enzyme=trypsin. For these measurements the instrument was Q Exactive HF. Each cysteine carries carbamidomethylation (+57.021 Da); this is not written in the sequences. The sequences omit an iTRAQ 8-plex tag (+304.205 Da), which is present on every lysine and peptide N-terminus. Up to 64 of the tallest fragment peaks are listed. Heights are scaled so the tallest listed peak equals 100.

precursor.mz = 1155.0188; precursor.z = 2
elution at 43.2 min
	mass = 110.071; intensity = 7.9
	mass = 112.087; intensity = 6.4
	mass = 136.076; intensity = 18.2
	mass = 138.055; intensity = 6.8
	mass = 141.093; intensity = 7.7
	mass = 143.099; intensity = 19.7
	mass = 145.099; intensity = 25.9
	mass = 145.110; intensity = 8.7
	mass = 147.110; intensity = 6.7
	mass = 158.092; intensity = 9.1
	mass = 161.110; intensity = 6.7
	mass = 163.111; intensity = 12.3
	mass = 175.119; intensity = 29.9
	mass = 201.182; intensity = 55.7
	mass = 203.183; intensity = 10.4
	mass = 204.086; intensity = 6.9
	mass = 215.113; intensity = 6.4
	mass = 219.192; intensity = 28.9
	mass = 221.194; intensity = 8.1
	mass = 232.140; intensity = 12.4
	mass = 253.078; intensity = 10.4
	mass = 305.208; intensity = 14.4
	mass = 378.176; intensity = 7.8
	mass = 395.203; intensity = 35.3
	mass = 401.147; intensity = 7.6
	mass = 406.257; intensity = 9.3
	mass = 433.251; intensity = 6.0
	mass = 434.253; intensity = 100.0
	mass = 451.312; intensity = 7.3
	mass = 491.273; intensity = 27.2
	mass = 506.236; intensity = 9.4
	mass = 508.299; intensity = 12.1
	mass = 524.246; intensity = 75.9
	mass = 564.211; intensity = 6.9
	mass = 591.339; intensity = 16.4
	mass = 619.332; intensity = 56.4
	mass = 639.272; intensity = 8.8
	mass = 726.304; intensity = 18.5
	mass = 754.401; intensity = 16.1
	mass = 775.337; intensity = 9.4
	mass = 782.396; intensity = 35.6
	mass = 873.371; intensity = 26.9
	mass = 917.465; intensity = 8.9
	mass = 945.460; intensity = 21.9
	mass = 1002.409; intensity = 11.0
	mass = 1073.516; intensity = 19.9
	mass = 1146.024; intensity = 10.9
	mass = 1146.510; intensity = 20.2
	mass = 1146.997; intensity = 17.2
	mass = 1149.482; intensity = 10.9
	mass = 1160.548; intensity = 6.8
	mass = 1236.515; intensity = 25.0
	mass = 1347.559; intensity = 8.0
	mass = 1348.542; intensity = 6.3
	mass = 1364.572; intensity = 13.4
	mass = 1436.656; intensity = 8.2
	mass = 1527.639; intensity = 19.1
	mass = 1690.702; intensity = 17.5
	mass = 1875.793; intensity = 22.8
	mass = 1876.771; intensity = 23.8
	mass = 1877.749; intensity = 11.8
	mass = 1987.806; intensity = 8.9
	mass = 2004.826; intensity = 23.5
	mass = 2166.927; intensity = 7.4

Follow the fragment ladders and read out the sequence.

Neutral precursor mass: 2308.023 Da, from m/z 1155.0188 at charge 2+.

y series read C-terminus first; origin at water plus a proton (19.018):
y1 175.119: +156.101 = R
y2 232.140: +57.021 = G
y3 395.203: +163.063 = Y
y4 524.246: +129.043 = E
y5 639.272: +115.026 = D
y6 726.304: +87.032 = S
y7 873.371: +147.067 = F
y8 1002.409: +129.038 = E
y9 1149.482: +147.073 = F
y10 1236.515: +87.033 = S
y11 1364.572: +128.057 = Q
y12 1527.639: +163.067 = Y
y13 1690.702: +163.063 = Y
y15 1875.793: +185.091 = a gap consistent with A + N, or G + Q
Gap between the last y ion and the whole peptide (MH+): 433.24 = E with the terminal +304.21

The b-ion series, read from the N-terminus, with a start of 1.007 (one proton):
b1 434.253: +433.246 = E with the terminal +304.21
b2 491.273: +57.020 = G
b3 619.332: +128.059 = Q
b4 782.396: +163.064 = Y
b5 945.460: +163.064 = Y
b6 1073.516: +128.056 = Q
b7 1160.548: +87.032 = S
b9 1436.656: +276.108 = a gap consistent with E + F

The match is EGQYYQSFEFSDEYGR (calculated mass 2308.023 Da).

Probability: 99%
Annotation: 175.119: y1 +R; 232.140: y2 +G; 395.203: y3 +Y; 524.246: y4 +E; 639.272: y5 +D; 726.304: y6 +S; 873.371: y7 +F; 1002.409: y8 +E; 1149.482: y9 +F; 1236.515: y10 +S; 1364.572: y11 +Q; 1527.639: y12 +Y; 1690.702: y13 +Y; 1875.793: y15 +GQ; 434.253: b1 +E; 491.273: b2 +G; 619.332: b3 +Q; 782.396: b4 +Y; 945.460: b5 +Y; 1073.516: b6 +Q; 1160.548: b7 +S; 1436.656: b9 +FE; 158.092: y1-17; 215.113: y2-17; 378.176: y3-17; 506.236: y4-18; 406.257: a1; 591.339: a3; 754.401: a4; 917.465: a5; 1146.510: prec-17^2+; 112.087: Imm-R-17; 136.076: Imm-Y